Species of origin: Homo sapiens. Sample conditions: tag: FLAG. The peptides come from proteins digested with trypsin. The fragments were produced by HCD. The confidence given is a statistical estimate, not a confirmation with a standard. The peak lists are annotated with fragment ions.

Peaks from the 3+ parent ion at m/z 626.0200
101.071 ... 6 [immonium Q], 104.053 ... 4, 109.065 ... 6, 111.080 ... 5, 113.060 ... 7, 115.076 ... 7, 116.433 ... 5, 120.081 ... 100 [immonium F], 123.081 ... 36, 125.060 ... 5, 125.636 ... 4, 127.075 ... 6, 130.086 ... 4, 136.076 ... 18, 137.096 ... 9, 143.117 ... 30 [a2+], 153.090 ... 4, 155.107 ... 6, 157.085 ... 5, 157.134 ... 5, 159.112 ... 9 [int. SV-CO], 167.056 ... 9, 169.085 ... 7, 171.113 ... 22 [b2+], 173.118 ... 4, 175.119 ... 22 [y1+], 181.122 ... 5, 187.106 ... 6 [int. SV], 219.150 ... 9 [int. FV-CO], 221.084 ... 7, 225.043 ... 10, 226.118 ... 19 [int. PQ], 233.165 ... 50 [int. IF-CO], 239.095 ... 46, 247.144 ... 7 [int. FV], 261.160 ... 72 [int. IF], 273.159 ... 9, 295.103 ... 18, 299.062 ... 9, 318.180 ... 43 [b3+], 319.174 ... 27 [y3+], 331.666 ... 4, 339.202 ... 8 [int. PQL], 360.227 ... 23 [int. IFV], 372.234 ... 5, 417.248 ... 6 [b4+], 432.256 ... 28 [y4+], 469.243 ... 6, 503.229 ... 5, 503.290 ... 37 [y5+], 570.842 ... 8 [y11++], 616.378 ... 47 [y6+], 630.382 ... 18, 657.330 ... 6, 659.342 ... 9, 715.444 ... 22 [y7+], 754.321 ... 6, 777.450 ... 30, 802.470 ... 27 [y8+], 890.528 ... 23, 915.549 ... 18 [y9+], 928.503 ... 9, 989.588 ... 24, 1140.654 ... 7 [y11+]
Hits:
1. GIFVFGNPQLSVIALGSR via the M+1 peak [0.60]
2. GIFVFGN[Deamidated]PQLSVIALGSR [0.25]
Source protein: Sphingosine-1-phosphate lyase 1 (SGPL1, O95470)